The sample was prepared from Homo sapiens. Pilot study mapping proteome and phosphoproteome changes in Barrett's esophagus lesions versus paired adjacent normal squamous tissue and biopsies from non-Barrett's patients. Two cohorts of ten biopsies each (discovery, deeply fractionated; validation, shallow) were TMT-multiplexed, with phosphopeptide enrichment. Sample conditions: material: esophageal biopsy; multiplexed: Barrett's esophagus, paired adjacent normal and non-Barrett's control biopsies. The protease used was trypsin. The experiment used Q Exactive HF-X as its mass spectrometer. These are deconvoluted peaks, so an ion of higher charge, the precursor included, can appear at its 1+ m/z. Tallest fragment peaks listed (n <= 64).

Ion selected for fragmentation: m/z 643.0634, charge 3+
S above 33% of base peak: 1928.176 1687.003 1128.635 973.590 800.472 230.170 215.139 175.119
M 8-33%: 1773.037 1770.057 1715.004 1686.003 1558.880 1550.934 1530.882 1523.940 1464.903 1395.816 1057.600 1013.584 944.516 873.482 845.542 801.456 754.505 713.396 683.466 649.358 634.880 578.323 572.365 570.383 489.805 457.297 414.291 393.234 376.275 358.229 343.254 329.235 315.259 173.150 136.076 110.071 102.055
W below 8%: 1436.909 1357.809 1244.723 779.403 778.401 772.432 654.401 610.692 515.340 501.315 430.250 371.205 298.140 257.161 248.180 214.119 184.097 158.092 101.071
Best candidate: [+229.1629]-QVLLAQAEAEK[+229.1629]IR, 90%
Modified residues: a TMT 6/10/11-plex tag on the N-terminus and a TMT 6/10/11-plex tag on K11
Formula: C80[13C]8H153N21[15N]2O24
Calculated monoisotopic mass: 1926.1668 Da
Precursor error: +0.8 ppm
From protein: Flotillin-2 (FLOT2, Q14254)
Protein positions: 308-320
Fragment assignments:
101.071 → imm(Q)
102.055 → imm(E)
158.092 → y1-NH3
175.119 → y1
230.170 → cleaved tag
358.229 → b1
457.297 → b2
570.383 → b3
683.466 → b4
754.505 → b5
845.542 → y5
1244.723 → y9
1357.809 → y10